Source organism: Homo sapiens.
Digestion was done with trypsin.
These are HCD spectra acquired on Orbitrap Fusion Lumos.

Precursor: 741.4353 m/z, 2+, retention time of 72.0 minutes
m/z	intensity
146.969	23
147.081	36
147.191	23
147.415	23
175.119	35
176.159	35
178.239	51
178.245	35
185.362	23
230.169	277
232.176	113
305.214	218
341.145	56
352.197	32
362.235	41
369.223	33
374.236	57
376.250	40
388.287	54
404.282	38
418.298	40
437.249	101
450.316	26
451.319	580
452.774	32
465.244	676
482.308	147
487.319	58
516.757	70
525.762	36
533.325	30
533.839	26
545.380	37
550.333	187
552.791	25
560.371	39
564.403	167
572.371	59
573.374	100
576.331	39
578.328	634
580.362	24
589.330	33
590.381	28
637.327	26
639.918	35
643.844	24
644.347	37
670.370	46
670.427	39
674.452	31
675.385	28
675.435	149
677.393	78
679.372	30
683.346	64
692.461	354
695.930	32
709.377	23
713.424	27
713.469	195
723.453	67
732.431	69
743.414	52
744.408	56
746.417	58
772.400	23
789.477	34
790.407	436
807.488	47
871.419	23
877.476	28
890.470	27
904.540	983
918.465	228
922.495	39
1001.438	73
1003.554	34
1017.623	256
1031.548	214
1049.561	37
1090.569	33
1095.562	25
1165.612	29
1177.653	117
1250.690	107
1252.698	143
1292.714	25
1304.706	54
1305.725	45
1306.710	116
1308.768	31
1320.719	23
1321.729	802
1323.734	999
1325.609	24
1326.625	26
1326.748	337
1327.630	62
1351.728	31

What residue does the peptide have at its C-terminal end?
Lysine (K)

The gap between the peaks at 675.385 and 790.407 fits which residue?
A difference of 115.022 is observed; it matches aspartate (D), residue mass 115.027.

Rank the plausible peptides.
[+304.2071]-C[+57.0215]LPDQLK[+304.2071]
Certainty: very strong

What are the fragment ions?
whole tag at 305.21 | PDQ internal at 341.15 | a1 at 437.25 | y1 at 451.32 | y5 2+ at 452.77 | b1 at 465.24 | a2 at 550.33 | y2 at 564.40 | b2 at 578.33 | y3-H2O at 674.45 | b3 at 675.39 | y3-NH3 at 675.44 | y3 at 692.46 | parent-H2O 2+ at 732.43 | b4-H2O at 772.40 | y4-H2O at 789.48 | b4 at 790.41 | y4 at 807.49 | a5 at 890.47 | y5 at 904.54 | b5 at 918.47 | a6 at 1003.55 | y6 at 1017.62 | b6 at 1031.55